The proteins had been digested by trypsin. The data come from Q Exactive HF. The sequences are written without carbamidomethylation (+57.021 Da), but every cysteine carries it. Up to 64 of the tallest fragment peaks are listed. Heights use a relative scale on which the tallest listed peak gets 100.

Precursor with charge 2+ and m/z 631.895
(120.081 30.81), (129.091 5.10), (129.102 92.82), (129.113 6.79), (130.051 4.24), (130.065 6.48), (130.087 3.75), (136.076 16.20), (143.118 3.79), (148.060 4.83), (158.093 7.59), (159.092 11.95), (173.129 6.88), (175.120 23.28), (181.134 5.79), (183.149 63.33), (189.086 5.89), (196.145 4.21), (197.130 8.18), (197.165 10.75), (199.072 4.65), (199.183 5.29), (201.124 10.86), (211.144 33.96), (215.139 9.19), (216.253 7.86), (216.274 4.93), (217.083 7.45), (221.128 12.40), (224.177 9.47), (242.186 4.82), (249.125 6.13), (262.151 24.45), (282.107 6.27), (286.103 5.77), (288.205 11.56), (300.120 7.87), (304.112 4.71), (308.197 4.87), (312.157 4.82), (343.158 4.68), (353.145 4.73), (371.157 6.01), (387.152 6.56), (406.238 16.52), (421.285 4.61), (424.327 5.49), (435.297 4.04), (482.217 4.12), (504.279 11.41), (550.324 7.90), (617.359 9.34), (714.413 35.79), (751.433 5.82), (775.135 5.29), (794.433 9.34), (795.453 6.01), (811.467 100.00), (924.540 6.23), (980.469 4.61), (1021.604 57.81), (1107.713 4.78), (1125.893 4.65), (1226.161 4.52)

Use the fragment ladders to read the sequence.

Precursor record: m/z 631.895 | charge 2+ | neutral mass 1261.775 Da.

y series, reading in from the C-terminus, initial value water plus a proton (19.018):
y1 175.120: +156.102 = R
y2 262.151: +87.031 = S
y4 504.279: +242.128 = possibly E + L/I, or K + N (order not shown)
y5 617.359: +113.080 = L/I
y6 714.413: +97.054 = P
y7 811.467: +97.054 = P
y8 924.540: +113.073 = L/I
y9 1021.604: +97.064 = P
Beyond the last y ion, up to the whole peptide (MH+): 241.18 = possibly K + L/I (order not shown)

These singly charged ions give only part of the sequence: [241.18 Da]PLPPL[242.128 Da]SR. L stands for leucine or isoleucine, which have the same mass.

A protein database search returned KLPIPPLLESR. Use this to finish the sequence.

241.18 Da is KL, whose residues add up to 241.179.
242.128 Da is LE, whose residues add up to 242.127.
Whole peptide: calculated 1261.776 Da, measured 1261.775.

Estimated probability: 99%
Peaks accounted for: 129.11: R immonium | 158.09: y1-NH3 | 175.12: y1 | 224.18: b2-H2O | 242.19: b2 | 262.15: y2 | 308.20: internal-PIP | 406.24: y7++ | 435.30: b4-NH3 | 504.28: y4 | 550.32: internal-PPLLE | 617.36: y5 | 714.41: y6 | 794.43: y7-NH3 | 811.47: y7 | 924.54: y8 | 1021.60: y9